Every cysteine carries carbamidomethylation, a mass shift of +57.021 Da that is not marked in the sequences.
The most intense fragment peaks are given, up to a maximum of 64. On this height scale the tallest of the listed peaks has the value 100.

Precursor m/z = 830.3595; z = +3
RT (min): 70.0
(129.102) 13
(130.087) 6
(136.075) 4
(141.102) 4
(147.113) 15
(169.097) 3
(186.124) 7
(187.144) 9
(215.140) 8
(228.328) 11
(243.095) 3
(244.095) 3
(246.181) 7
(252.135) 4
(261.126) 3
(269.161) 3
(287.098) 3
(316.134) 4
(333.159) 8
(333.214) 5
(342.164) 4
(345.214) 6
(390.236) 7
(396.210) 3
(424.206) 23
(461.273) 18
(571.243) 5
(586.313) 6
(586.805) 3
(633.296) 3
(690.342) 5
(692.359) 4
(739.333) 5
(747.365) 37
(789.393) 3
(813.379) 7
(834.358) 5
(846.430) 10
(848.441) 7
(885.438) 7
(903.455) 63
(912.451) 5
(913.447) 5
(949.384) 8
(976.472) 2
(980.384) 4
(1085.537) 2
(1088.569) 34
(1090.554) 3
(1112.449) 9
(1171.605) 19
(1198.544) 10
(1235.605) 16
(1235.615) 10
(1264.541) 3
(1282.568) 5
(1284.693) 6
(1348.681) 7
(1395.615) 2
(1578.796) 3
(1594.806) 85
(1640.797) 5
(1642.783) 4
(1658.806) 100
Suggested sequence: WGHGYSYEQVGLYDSDNDVER, 0.90
PTMs: none
Chemical formula: C109H149N29O39
Explained intensity: 6%
Backbone bonds with an ion: 6 of 20
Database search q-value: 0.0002
Precursor neutral mass: 2488.057 Da
Residues whose order the peaks leave open: W1-E8, Q9-V10, S15-R21
Assignments: 834.36 -> y7, 949.38 -> y8, 1112.45 -> y9, 1282.57 -> y11, 980.38 -> b8, 1264.54 -> b11, 136.08 -> Y immonium

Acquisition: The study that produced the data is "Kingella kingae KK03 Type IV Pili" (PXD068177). Biological source: Kingella kingae PYKK081. Conditions of this sample: strain: KK03; genotype: wild type; material: purified type IV pili; medium: chocolate agar. The peptides result from digestion with trypsin. Acquired on Orbitrap Exploris 480.